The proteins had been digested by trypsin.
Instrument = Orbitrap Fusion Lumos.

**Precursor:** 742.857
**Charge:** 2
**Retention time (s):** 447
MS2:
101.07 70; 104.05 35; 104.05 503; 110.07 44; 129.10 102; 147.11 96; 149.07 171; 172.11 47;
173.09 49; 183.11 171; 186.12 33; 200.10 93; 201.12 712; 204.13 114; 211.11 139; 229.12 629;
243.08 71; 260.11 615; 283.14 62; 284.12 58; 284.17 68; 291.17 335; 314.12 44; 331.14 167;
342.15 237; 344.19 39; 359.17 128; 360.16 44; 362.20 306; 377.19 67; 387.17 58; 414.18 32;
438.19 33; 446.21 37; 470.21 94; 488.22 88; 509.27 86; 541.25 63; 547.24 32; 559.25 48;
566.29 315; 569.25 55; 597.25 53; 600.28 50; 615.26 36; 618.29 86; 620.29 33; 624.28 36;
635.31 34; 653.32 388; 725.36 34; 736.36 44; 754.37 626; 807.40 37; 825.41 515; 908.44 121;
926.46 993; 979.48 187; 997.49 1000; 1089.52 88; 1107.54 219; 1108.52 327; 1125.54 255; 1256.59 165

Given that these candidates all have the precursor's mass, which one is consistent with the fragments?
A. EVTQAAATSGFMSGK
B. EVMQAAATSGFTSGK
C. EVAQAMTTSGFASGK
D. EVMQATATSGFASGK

Result: D, EVMQATATSGFASGK. The counts of b and y ions that match are 5 for A, 11 for B, 10 for C and 16 for D.

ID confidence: very strong, 99%
What each peak is:
immonium Q: 101.07
immonium M: 104.05
y1-H2O: 129.10
y1: 147.11
internal-QA-CO: 172.11
internal-AT: 173.09
y2-H2O: 186.12
internal-QA: 200.10
a2: 201.12
y2: 204.13
b2-H2O: 211.11
b2: 229.12
internal-MQ: 260.11
y3: 291.17
internal-MQA: 331.14
b3-H2O: 342.15
y4-H2O: 344.19
internal-VMQ: 359.17
b3: 360.16
y4: 362.20
b4-H2O: 470.21
b4: 488.22
y5: 509.27
b5-H2O: 541.25
b5: 559.25
y6: 566.29
y13-NH3++: 620.29
y7-H2O: 635.31
y7: 653.32
y8-H2O: 736.36
y8: 754.37
y9-H2O: 807.40
y9: 825.41
y10-H2O: 908.44
y10: 926.46
y11-H2O: 979.48
y11: 997.49
y12-H2O: 1107.54
y12-NH3: 1108.52
y13: 1256.59